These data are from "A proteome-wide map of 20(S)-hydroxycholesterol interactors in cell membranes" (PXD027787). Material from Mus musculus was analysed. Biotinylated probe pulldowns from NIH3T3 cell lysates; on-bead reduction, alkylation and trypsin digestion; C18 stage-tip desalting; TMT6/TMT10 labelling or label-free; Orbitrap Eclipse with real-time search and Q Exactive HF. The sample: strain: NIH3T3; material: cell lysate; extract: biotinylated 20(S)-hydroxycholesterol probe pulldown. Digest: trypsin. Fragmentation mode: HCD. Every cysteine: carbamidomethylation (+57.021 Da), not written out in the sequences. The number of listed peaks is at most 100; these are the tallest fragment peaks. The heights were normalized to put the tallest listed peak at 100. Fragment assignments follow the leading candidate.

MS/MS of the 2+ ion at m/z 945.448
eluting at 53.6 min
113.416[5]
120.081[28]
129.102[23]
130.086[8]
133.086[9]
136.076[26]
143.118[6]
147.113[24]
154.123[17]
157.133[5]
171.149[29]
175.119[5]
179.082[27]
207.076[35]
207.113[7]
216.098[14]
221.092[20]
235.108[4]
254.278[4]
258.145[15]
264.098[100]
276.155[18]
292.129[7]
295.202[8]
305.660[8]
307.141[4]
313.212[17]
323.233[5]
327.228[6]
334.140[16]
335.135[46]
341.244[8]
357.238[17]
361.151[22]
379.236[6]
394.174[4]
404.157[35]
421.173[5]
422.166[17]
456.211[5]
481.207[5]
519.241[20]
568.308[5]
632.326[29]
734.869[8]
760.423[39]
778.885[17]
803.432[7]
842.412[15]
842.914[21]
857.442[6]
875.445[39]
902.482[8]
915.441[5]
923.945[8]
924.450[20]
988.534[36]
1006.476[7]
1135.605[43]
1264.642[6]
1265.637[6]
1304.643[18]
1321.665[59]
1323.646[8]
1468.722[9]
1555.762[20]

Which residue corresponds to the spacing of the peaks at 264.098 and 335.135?
The difference is 71.037, which corresponds to alanine (A), residue mass 71.037.

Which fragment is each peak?
y1 at 147.113; y2 at 276.155; y4 at 519.241; y5 at 632.326; y6 at 760.423; y7 at 875.445; y8 at 988.534; y9 at 1135.605; y9++ at 568.308; y10 at 1264.642; y11 at 1321.665; y12 at 1468.722; y12++ at 734.869; y13 at 1555.762; y15++ at 842.412; b1 at 207.076; b2 at 264.098; b3 at 335.135; b4 at 422.166; y1-H2O at 129.102; y1-NH3 at 130.086; y2-H2O at 258.145; y7-H2O at 857.442; y11-NH3 at 1304.643; b4-H2O at 404.157; a1 at 179.082; a3 at 307.141; a4 at 394.174; internal SF-CO at 207.113; internal GAS at 216.098; internal SF at 235.108; internal SFG at 292.129; internal FGE at 334.140; internal SFGE at 421.173; internal FGEF at 481.207; imm F at 120.081; imm Y at 136.076; y15++ isotope at 842.914; y10 isotope at 1265.637

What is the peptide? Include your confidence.
(+43.01)-YGASFGEFIDKLNEEK
Conf.: 90%